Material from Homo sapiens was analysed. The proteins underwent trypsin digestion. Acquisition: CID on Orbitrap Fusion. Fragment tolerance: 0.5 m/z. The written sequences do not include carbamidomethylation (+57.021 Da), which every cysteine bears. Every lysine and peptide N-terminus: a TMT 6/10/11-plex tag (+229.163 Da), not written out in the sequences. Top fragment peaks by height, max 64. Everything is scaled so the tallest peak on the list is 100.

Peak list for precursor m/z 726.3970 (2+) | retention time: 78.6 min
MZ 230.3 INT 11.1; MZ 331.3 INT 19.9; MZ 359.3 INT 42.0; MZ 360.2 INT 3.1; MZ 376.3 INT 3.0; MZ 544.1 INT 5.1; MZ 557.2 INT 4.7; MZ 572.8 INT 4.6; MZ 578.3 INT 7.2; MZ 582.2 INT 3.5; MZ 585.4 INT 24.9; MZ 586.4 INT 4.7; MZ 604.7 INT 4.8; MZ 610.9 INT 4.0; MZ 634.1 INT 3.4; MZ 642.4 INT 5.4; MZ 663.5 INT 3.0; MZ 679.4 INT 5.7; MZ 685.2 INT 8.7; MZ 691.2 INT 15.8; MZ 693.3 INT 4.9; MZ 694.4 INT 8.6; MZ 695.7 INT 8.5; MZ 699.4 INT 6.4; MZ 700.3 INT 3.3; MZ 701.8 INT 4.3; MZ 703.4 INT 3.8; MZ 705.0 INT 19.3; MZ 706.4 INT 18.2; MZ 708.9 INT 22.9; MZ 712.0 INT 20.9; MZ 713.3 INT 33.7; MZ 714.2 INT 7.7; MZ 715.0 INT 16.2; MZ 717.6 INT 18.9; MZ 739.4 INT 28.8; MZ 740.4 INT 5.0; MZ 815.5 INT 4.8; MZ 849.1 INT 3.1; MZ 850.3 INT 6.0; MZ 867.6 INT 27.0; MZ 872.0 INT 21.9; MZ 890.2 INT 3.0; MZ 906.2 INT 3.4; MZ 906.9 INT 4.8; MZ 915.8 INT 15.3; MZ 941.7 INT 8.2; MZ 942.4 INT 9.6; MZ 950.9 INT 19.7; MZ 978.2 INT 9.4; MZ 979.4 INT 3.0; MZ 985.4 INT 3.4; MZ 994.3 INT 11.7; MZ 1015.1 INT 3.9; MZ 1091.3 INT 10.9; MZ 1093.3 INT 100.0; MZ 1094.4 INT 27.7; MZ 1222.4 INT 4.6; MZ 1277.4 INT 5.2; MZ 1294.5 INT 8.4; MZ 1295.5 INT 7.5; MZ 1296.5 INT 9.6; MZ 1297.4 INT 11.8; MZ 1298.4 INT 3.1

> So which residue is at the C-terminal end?
R (arginine).

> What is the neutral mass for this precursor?
1450.779 Da = 2 × (m/z − 1.00728).

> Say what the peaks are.
642.4,y(5)
739.4,y(6) +P
867.6,y(7) +Q
1093.3,y(9) +PE
359.3,b(1) +E
585.4,b(3) +PE
713.3,b(4) +Q
1091.3,b(8)
331.3,a(1)
557.2,a(3)
685.2,a(4)
717.6,precursor-H2O^2+
360.2,b(1) iso1
586.4,b(3) iso1
714.2,b(4) iso1
740.4,y(6) iso1
1094.4,y(9) iso1

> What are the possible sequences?
EPEQPPALWR (prob. 0.99)

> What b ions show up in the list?
b1, b3, b4 and b8.

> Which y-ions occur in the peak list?
y5, y6, y7 and y9.

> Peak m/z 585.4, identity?
m/z: 585.4 | Ion: b(3) | Description: the first 3 residues (EPE), charge 1+